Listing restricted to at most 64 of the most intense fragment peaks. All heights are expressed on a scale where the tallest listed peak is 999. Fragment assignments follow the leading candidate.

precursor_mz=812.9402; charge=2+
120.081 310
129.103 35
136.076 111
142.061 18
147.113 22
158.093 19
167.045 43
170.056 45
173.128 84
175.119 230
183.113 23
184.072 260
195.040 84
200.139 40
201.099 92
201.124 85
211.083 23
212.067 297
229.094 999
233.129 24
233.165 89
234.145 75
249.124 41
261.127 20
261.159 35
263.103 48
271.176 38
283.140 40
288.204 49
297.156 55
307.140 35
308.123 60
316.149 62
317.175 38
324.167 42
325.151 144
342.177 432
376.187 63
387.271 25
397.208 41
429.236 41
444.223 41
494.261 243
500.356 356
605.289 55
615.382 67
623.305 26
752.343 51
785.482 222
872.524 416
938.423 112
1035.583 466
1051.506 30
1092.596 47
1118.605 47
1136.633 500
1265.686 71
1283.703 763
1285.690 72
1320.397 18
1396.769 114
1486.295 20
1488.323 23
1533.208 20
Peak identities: 175.119: y1 +R | 288.204: y2 +L | 387.271: y3 +V | 500.356: y4 +L | 615.382: y5 +D | 785.482: y7 +GL | 872.524: y8 +S | 1035.583: y9 +Y | 1136.633: y10 +T | 1283.703: y11 +F | 229.094: b2 +NN | 342.177: b3 +L | 158.093: y1-NH3 | 271.176: y2-NH3 | 1265.686: y11-H2O | 211.083: b2-H2O | 212.067: b2-NH3 | 324.167: b3-H2O | 325.151: b3-NH3 | 201.099: a2 | 233.165: int(LF-CO) | 249.124: int(FT) | 261.159: int(LF) | 308.123: int(YSG) | 120.081: Imm-F | 136.076: Imm-Y
Matches:
1) NNLFTYSGLDLVLR | 99%
Mods: none
Formula: C74H117N19O22
Share of listed intensity explained: 73%
Bonds covered: 11 of 13
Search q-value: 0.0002
Measured neutral mass: 1623.866 Da
Stretches of unproven order: G8-L9

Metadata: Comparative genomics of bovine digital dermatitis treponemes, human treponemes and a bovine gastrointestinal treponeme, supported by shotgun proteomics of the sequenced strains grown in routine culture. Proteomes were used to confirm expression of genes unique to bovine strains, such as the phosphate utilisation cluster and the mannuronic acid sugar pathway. Conditions of this sample: organism: Treponema pedis; material: cell pellet. The enzyme used for digestion was trypsin. Instrument = Q Exactive.